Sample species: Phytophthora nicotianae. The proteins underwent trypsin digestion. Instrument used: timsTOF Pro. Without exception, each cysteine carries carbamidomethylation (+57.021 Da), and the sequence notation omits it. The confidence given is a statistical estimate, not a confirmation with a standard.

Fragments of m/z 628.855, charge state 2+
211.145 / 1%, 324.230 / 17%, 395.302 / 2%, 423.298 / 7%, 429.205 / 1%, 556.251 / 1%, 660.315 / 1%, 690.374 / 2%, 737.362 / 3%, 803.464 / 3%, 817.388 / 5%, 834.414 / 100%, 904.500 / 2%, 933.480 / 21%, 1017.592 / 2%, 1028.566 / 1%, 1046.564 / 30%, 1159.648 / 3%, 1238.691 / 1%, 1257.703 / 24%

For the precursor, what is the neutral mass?
Result 1255.695 Da; calc: (m/z − 1.00728) × 2.

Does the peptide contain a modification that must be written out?
The answer is no.

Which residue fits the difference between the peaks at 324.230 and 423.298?
The match is valine (V): gap 99.068, residue mass 99.068.

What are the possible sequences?
1. PILVPSFNDVR, secure, 99%

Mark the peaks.
737.362 = y6+ | 834.414 = y7+ | 933.480 = y8+ | 1046.564 = y9+ | 1159.648 = y10+ | 211.145 = b2+ | 324.230 = b3+ | 423.298 = b4+ | 817.388 = y7-NH3+ | 1028.566 = y9-H2O+ | 395.302 = a4+

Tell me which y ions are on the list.
y6, y7, y8, y9 and y10.